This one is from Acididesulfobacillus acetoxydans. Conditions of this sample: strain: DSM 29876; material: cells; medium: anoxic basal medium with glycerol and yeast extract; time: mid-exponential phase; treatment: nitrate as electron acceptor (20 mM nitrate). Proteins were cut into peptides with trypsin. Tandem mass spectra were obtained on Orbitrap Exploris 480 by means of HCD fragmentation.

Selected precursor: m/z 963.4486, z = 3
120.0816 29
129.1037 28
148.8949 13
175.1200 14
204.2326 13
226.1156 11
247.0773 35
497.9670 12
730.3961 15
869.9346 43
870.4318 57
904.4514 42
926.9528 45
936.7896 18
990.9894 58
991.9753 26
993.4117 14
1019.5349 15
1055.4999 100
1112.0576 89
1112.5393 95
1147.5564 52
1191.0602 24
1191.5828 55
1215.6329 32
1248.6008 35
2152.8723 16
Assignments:
  175.12 y1
  869.93 y15 2+
  926.95 y16 2+
  990.99 y17 2+
  1055.50 y18 2+
  1112.06 y19 2+
  1147.56 y20 2+
  1191.06 y21 2+
  247.08 b2
  120.08 Imm-F
  870.43 y15 2+ isotope
Ranking:
- MDFNSALEQNPAVTVSTEESERFMR (confidence 90%)
Chemical formula: C121H190N34O44S2 | Precursor error: +4.3 ppm | Matched intensity: 55% | Cleavages seen: 9 of 24 | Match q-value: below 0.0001 | Observed mass: 2887.324 Da | Residues the ladder does not order: M1-D2, F3-N4, P11-M24